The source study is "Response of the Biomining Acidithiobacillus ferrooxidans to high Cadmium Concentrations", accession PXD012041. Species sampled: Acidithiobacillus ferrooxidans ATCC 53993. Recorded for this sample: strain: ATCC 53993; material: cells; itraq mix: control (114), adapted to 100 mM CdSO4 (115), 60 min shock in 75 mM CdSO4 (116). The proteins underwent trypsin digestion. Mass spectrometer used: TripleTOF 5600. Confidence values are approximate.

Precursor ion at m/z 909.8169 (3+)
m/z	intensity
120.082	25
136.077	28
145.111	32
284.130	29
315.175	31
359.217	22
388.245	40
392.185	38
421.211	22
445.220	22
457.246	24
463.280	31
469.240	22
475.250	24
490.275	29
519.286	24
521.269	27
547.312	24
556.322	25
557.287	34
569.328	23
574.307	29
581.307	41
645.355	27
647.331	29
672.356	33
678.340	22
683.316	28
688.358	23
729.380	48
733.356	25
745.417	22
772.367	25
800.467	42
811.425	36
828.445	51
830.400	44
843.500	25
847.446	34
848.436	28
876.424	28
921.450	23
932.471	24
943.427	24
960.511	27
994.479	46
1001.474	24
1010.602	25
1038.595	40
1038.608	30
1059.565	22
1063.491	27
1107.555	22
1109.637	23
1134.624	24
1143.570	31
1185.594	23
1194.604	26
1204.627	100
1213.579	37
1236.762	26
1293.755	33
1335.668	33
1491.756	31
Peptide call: [+144.1021]-REGIEVPLVVGVMPITNFEQISR - probable
Mods: an iTRAQ 4-plex tag on the N-terminus; Elemental formula: C119[13C]3H203N32[15N]O35S; Calculated monoisotopic mass: 2726.4911 Da; Precursor mass error: -22.8 ppm; Explained intensity: 18%; Cleavages seen: 6 of 22; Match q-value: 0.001; From protein: Methylenetetrahydrofolate reductase (metF, A0A2W1KJ38); Residues: 180-202; Taxon: Acidithiobacillus ferrooxidans
Matched peaks:
120.082	25	F immonium
136.077	28	?
145.111	32	?
284.130	29	?
315.175	31	?
359.217	22	?
388.245	40	?
392.185	38	?
421.211	22	?
445.220	22	?
457.246	24	?
463.280	31	?
469.240	22	?
475.250	24	?
490.275	29	?
519.286	24	?
521.269	27	?
547.312	24	?
556.322	25	?
557.287	34	?
569.328	23	?
574.307	29	?
581.307	41	?
645.355	27	?
647.331	29	?
672.356	33	?
678.340	22	?
683.316	28	?
688.358	23	?
729.380	48	?
733.356	25	?
745.417	22	?
772.367	25	?
800.467	42	?
811.425	36	?
828.445	51	?
830.400	44	?
843.500	25	?
847.446	34	?
848.436	28	?
876.424	28	y7-NH3
921.450	23	?
932.471	24	?
943.427	24	?
960.511	27	?
994.479	46	y8
1001.474	24	?
1010.602	25	a8
1038.595	40	?
1038.608	30	b8
1059.565	22	?
1063.491	27	?
1107.555	22	?
1109.637	23	?
1134.624	24	?
1143.570	31	?
1185.594	23	?
1194.604	26	?
1204.627	100	y10
1213.579	37	?
1236.762	26	?
1293.755	33	b11
1335.668	33	y11
1491.756	31	y13